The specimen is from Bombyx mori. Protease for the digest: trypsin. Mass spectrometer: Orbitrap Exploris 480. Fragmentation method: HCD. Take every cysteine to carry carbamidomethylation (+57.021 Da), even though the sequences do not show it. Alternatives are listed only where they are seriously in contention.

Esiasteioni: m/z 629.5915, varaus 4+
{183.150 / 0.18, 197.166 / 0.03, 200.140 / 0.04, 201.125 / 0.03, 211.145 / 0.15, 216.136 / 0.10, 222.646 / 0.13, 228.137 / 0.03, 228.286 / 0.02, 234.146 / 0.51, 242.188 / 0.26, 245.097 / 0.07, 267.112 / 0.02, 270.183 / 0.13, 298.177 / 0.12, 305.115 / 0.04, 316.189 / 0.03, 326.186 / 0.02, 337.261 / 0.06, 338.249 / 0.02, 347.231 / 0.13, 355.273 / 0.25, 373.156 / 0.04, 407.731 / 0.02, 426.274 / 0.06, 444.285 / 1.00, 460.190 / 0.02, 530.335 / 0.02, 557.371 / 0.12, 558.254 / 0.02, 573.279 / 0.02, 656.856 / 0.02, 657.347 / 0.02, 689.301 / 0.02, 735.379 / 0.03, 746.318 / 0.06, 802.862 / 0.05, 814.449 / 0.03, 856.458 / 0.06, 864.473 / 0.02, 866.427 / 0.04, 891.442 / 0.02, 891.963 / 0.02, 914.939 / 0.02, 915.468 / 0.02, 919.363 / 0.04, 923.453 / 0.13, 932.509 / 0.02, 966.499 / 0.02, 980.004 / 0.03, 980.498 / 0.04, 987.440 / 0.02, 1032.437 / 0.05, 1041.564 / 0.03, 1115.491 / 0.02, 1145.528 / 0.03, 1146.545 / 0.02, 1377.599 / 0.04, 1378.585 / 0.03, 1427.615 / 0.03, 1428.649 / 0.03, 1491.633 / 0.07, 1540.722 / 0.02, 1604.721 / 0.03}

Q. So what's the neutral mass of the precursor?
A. The calculation (m/z − 1.00728) × 4 returns 2514.337 Da.

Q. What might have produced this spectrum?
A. LKIPM[Oxidation]QSIFEHEFDNLIPLSK, probability 0.99

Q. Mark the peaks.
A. y2 at 234.146, y3 at 347.231, y4 at 444.285, y4++ at 222.646, y5 at 557.371, y11++ at 656.856, b2 at 242.188, b3 at 355.273, b7 at 814.449, b7++ at 407.731, b12++ at 735.379, b14++ at 866.427, b15++ at 923.453, b16++ at 980.004, y2-H2O at 216.136, y4-H2O at 426.274, y5-H2O++ at 270.183, b3-H2O at 337.261, b3-NH3 at 338.249, b15-NH3++ at 914.939, internal IP-CO at 183.150, internal NL-CO at 200.140, internal SI at 201.125, internal IP at 211.145, internal NL at 228.137, internal PM[Oxidation] at 245.097, internal EH at 267.112, internal PLS at 298.177, internal PM[Oxidation]Q at 373.156, internal PM[Oxidation]QS at 460.190, b16++ M+1 at 980.498

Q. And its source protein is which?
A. Uncharacterized protein (101744109, A0A8R1WIC9), residues 35 to 55.

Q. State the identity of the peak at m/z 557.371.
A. The peak at m/z 557.371 is the ion y5, which here means the last 5 residues (IPLSK), charge 1+.

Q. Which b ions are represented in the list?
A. b2, b3, b7, b12, b14, b15 and b16.